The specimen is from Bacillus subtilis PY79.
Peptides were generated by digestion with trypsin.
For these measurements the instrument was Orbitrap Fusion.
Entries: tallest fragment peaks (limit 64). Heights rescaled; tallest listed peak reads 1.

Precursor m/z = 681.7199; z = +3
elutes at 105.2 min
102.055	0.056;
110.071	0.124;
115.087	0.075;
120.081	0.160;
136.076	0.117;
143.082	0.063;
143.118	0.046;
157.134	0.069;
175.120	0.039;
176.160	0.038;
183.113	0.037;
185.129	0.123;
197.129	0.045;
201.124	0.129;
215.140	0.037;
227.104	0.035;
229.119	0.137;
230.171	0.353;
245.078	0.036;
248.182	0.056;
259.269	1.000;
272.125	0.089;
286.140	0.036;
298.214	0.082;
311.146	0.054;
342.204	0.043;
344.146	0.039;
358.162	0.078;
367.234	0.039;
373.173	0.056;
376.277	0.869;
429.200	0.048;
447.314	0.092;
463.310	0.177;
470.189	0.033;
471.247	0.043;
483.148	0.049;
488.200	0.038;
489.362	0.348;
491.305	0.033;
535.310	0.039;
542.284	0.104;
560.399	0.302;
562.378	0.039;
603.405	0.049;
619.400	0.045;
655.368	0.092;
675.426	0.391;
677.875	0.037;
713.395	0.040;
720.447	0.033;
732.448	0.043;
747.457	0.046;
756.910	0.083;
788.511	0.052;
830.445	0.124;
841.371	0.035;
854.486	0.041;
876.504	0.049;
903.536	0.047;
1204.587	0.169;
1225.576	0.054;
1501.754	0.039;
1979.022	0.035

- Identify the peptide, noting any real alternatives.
  IAILDEIDSGLDIDALK[+229.1629]
Probability correct: 99%

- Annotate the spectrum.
  y1 at 376.277; y2 at 489.362; y3 at 560.399; y4 at 675.426; y5 at 788.511; y6 at 903.536; b2 at 185.129; b3 at 298.214; b6 at 655.368; a2 at 157.134; internal-GLD at 286.140; internal-ILD at 342.204; internal-DID at 344.146; internal-LDE at 358.162; internal-IDSG at 373.173; internal-ILDE at 471.247; imm(E) at 102.055; cleaved tag at 230.171